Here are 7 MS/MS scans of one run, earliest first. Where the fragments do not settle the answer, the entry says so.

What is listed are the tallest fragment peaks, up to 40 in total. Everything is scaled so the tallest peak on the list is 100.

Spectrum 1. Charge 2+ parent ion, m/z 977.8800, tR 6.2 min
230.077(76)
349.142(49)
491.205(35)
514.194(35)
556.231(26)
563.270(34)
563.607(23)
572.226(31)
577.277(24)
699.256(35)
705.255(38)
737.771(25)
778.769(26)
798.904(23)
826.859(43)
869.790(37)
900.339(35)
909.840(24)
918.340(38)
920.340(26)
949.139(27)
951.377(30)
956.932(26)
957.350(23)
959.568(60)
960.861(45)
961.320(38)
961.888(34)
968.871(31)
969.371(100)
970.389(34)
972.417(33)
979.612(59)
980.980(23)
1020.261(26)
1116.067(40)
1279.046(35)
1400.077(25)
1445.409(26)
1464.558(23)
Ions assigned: y3 +DNT (349.142); b2 +ND (230.077); b5-H2O (514.194); prec-H2O^2 (968.871); prec-NH3^2 (969.371)
ID: NDNSTGDNTSDQNSGVDNT (0.60)
Measured neutral mass: 1953.745 Da

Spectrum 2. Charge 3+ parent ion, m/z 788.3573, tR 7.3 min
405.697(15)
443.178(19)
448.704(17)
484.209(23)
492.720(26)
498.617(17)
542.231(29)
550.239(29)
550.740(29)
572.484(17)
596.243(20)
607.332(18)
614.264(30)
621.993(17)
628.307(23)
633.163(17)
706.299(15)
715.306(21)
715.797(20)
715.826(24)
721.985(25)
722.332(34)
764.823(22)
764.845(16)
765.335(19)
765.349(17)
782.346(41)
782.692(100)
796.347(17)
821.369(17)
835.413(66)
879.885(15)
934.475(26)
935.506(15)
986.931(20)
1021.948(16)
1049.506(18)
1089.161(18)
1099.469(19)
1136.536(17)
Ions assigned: y7 (722.332); y8 +I (835.413); y9 +V (934.475); y10 +D (1049.506); y11 +S (1136.536); b9^2 (492.720); b10 +D (1099.469); b10^2 (550.239); b11^2 +Q (614.264); b13^2 +SD (715.306); b14^2 +V (764.823); b15^2 +I (821.369); b19^2 (1021.948); b9-NH3^2 (484.209); b13-H2O^2 (706.299); prec-H2O^3 (782.346); prec-NH3^3 (782.692); b10^2 isotope (550.740)
ID: HSKESQESADQSDVIDSQASSK (0.90)
Elemental formula: C93H151N29O43
Share of listed intensity explained: 57%
Backbone bonds with an ion: 8 of 21
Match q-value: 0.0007
Measured neutral mass: 2362.050 Da

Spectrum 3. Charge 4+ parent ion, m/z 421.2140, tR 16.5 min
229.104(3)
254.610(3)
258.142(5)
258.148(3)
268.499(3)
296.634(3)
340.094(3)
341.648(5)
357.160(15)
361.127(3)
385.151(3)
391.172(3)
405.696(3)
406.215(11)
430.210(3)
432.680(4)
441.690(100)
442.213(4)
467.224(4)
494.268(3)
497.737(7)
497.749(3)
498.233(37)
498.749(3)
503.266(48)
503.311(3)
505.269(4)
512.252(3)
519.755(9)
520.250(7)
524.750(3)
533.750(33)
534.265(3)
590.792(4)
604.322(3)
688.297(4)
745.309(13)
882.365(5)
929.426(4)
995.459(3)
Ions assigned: y3 +MQK (406.215); y4 +P (503.266); b8 (882.365); b8^2 (441.690); b9 +I (995.459); b9^2 (498.233); b10^2 +A (533.750); y2-NH3 (258.148); b8-H2O^2 (432.680); b10-H2O^2 (524.750); int(PMQ) (357.160)
ID: HGEESRADIAIPMQK (0.90)
Elemental formula: C70H116N22O24S
Share of listed intensity explained: 69%
Backbone bonds with an ion: 5 of 14
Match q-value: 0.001
Measured neutral mass: 1680.827 Da

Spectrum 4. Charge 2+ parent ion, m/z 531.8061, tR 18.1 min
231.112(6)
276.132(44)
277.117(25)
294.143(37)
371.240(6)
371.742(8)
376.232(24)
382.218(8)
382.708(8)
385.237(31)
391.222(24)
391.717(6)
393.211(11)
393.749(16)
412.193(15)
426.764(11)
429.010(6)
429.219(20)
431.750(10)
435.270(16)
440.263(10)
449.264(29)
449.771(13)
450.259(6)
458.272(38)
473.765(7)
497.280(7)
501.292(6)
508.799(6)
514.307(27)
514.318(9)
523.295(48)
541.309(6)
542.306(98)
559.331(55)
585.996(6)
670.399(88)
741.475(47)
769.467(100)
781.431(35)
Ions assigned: y2 +QF (294.143); y3 +V (393.211); b4 (429.219); b5 +L (542.306); b6 +K (670.399); b7 +V (769.467); b7^2 (385.237); b8^2 +Q (449.264); y2-H2O (276.132); y2-NH3 (277.117); b4-NH3 (412.193); b7-H2O^2 (376.232); b8-H2O^2 (440.263); a5 (514.307); a7 (741.475); prec-NH3^2 (523.295)
ID: RGTNLKVQF (0.99)
Elemental formula: C47H79N15O13
Share of listed intensity explained: 67%
Backbone bonds with an ion: 5 of 8
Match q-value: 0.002
Measured neutral mass: 1061.598 Da

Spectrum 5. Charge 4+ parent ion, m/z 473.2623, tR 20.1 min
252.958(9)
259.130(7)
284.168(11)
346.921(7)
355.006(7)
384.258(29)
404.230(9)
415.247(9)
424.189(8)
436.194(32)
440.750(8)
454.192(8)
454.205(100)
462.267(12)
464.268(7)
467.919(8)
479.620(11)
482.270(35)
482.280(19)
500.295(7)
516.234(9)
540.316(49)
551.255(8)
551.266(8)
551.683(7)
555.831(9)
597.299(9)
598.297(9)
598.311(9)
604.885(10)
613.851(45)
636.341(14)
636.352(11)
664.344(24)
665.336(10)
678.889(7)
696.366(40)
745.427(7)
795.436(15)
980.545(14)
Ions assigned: y2 +HK (284.168); y4 +PT (482.270); y5 +D (597.299); y6 +V (696.366); y7 +V (795.436); y8^2 +K (462.267); y9 +G (980.545); y10^2 +V (540.316); y11^2 +F (613.851); y13^3 +PI (479.620); b4 (454.205); b5 +P (551.255); b6 +I (664.344); y4-H2O (464.268); b4-H2O (436.194); int(VGKV) (384.258)
ID: HTQSPIFVGKVVDPTHK (0.99)
Elemental formula: C86H136N24O24
Share of listed intensity explained: 67%
Backbone bonds with an ion: 11 of 16
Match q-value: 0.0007
Measured neutral mass: 1889.020 Da

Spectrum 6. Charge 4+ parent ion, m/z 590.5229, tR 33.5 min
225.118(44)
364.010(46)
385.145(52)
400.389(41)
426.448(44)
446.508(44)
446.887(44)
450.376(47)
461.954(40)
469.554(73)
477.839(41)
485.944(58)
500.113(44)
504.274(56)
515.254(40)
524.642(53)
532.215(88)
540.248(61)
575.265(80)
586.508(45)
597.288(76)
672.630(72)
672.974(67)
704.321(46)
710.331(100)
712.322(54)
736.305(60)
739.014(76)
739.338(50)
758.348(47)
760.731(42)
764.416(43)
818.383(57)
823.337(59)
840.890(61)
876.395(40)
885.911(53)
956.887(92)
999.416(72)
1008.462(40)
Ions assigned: y3 +DNH (385.145); y4 +F (532.215); y6 +GF (736.305); y7 +S (823.337); y15^2 (885.911); y19^3 (739.014); b13^2 (712.322); b16^2 +LSG (840.890); b11-H2O^2 (597.288)
ID: SGSLDELSERHPDLSGFFDNH (0.90)
Elemental formula: C101H147N29O37
Share of listed intensity explained: 26%
Backbone bonds with an ion: 8 of 20
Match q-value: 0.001
Measured neutral mass: 2358.062 Da

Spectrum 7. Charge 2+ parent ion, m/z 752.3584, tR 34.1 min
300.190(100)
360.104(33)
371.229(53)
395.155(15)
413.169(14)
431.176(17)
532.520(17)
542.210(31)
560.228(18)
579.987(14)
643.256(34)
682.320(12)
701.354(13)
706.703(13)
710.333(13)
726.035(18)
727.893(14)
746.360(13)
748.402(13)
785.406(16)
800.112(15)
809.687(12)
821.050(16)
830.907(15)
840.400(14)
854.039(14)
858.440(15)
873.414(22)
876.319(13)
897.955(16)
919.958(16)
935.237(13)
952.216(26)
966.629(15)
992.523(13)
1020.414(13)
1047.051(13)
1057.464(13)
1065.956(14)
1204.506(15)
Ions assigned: y3 +PAL (300.190); y4 +A (371.229); b3 +EDD (360.104); b5 +VT (560.228); b9 (1020.414); b11 +LA (1204.506); b5-H2O (542.210); b6-H2O (643.256); int(DDVT) (431.176)
ID: EDDVTTTEELAPAL (0.90)
Elemental formula: C63H102N14O28
Share of listed intensity explained: 41%
Backbone bonds with an ion: 5 of 13
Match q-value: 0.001
Measured neutral mass: 1502.702 Da

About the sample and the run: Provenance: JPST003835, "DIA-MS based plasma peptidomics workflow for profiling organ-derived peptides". Species of origin: Mus musculus. Recorded for this sample: material: plasma; extract: endogenous peptide extract. Protease: none. Acquisition instrument: timsTOF HT.